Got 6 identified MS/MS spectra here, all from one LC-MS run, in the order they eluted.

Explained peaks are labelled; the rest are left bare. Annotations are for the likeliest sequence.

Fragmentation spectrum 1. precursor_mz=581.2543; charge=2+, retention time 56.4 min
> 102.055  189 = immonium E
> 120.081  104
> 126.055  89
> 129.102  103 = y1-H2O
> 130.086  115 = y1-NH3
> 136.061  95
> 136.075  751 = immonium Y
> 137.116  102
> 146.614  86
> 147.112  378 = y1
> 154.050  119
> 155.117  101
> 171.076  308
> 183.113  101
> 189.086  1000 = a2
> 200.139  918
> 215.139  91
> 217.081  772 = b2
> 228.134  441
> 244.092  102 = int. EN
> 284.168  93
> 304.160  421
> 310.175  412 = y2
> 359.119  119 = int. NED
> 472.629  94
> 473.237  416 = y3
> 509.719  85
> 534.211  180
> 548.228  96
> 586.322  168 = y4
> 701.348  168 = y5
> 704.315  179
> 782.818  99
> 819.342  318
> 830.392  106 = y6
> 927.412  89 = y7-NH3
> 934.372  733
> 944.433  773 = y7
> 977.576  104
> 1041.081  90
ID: SENEDIYYK via the M+1 peak, probable, 90%
Calculated mass: 1159.5033 Da; Taxon: Homo sapiens; Observed mass: 1160.494 Da (M+1 peak)

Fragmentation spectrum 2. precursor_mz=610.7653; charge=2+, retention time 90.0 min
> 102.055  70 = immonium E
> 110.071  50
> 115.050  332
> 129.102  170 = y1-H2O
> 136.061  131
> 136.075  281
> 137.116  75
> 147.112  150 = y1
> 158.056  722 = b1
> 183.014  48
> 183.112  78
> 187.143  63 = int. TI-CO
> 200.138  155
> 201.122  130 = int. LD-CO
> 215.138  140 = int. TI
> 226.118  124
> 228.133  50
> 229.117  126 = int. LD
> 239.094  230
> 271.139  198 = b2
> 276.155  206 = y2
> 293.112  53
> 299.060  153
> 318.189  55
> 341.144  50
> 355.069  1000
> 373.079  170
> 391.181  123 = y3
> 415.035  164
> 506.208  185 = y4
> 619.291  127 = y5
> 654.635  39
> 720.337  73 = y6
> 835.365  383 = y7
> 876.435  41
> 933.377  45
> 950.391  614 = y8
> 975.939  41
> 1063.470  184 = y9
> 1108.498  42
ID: (+43.01)-NLDDTIDDEK, confident, 99%
Calculated mass: 1219.5204 Da; Observed mass: 1219.516 Da

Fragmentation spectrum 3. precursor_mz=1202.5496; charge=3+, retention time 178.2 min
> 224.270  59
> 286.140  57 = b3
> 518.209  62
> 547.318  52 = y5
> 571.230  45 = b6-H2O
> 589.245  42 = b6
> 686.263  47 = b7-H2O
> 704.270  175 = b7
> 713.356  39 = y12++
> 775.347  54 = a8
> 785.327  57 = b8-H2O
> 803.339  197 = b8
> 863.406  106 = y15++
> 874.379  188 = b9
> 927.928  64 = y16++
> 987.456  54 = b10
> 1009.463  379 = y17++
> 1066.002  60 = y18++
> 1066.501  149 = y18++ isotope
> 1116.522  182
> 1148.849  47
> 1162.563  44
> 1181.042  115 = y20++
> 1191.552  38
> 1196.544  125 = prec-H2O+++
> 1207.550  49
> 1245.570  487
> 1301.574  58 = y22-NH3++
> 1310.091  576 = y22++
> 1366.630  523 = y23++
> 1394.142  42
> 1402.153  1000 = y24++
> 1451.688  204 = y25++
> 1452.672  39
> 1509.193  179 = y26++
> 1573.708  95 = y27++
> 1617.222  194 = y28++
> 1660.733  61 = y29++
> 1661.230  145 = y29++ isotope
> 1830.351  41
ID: VGESSEDVALEEETIYENEGFRPYAEDTLSAR, confident, 99%
Calculated mass: 3604.6329 Da; Taxon: Homo sapiens; Observed mass: 3604.627 Da

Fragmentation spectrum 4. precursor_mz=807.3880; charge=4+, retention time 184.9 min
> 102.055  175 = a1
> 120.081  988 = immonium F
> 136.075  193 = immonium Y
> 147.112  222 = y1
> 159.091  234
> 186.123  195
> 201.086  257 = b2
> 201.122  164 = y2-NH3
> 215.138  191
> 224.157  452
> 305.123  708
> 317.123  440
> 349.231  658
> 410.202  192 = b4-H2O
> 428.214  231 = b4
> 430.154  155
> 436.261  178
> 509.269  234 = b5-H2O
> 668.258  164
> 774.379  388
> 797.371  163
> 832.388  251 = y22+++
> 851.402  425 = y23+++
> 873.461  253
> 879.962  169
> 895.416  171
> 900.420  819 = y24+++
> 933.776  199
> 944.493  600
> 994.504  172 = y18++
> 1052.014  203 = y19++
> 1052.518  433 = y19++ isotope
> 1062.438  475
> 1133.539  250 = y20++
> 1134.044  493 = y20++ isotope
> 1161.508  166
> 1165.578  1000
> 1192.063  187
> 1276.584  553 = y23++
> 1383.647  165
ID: EALNVFGNDYDTEDGTGVRDYIHVVDLAK via the M+1 peak, probable, 90%
Calculated mass: 3224.5262 Da; Taxon: Homo sapiens; Observed mass: 3225.523 Da (M+1 peak)

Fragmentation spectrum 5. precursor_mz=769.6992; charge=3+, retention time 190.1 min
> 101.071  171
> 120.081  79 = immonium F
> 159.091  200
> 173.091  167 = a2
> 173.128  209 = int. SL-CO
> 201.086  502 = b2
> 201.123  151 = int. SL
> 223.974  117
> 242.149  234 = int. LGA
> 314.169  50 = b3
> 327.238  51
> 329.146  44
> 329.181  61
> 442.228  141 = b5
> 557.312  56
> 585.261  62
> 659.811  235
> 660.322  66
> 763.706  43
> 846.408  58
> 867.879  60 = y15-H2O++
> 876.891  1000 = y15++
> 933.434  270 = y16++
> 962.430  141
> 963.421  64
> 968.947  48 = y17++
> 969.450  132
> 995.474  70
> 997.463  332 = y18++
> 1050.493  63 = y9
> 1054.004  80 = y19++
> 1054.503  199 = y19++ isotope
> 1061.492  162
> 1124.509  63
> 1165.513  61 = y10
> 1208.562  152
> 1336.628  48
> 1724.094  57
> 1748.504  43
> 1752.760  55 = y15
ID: AELGALPDDFIDSLEKTDDDK, probable, 90%
Calculated mass: 2306.0802 Da; Taxon: Homo sapiens; Observed mass: 2306.076 Da

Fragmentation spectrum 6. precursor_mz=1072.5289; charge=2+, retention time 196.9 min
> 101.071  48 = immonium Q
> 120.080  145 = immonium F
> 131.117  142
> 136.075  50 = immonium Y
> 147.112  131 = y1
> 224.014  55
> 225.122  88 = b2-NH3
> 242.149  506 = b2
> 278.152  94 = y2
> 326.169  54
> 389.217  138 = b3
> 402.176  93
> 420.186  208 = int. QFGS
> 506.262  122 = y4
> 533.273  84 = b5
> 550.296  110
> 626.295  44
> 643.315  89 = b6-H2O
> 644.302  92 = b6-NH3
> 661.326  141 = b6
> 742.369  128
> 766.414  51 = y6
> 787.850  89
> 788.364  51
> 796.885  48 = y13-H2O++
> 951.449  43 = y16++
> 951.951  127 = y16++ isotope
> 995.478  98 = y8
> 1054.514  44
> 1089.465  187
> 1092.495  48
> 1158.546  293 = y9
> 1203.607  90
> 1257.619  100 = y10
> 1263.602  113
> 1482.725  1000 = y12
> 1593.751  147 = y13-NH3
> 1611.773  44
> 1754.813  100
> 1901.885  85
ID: LQFGSQPQVYNDFLDIMK via the M+1 peak, probable, 90%
Calculated mass: 2142.0456 Da; Taxon: Homo sapiens; Observed mass: 2143.043 Da (M+1 peak)

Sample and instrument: The biological material was derived from Homo sapiens. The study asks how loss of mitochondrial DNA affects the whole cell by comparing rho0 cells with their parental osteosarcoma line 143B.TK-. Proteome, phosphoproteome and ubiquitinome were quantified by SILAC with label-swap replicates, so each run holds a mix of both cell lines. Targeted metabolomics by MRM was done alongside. Conditions of this sample: material: cells; strain: 143B.TK- and its rho0 derivative (mixed); method: SILAC labelling, Q Exactive; silac mix: rho0 cells versus parental 143B.TK- cells; fraction: pH 3. Digest: trypsin. The fragments were produced by HCD.